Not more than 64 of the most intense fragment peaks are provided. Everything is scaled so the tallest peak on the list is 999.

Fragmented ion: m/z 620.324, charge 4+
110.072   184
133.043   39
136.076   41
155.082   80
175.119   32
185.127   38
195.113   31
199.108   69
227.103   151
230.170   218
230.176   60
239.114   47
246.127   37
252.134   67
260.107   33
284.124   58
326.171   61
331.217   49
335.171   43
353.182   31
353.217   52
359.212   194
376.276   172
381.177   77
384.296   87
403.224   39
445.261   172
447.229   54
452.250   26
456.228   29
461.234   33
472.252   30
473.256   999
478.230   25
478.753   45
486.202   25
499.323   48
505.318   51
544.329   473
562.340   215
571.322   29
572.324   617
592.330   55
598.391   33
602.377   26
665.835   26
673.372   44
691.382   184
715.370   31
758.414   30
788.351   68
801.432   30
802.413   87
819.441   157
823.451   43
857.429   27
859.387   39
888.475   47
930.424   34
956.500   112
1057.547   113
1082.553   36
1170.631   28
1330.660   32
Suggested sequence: (tmt)-ENVPPGPEVC(cam)ITHQEGEK(tmt) (high)
Formula: C101[13C]8H174N26[15N]2O35S | Monoisotopic mass: 2477.2626 Da | Intensity explained: 83% | Protein: LIM domain and actin-binding protein 1 (LIMA1, Q9UHB6) | Species: Homo sapiens | Observed mass: 2477.267 Da | Residues the ladder does not order: P4-G6, P7-E8
Peaks accounted for:
mz,ion
110.07,immonium H
133.04,immonium C(cam)
155.08,PG internal
195.11,PP internal
199.11,PE-CO internal
227.10,PE internal
230.17,intact tag
239.11,TH internal
252.13,PPG internal
260.11,VC(cam) internal
284.12,GPE internal
326.17,PEV internal
331.22,a1
359.21,b1
376.28,y1
381.18,PGPE internal
445.26,a2
456.23,b2-NH3
473.26,b2
478.23,PPGPE internal
478.75,y6^2
486.20,PEVC(cam) internal
505.32,y2
544.33,a3
562.34,y3
572.32,b3
665.84,y9^2
673.37,y4-H2O
691.38,y4
715.37,y10^2
801.43,y5-H2O
802.41,y5-NH3
819.44,y5
823.45,b6
956.50,y6
1057.55,y7
1170.63,y8
1330.66,y9

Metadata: Derived from Homo sapiens. For digestion, trypsin was used. How were the spectra acquired? On Q Exactive HF, using HCD.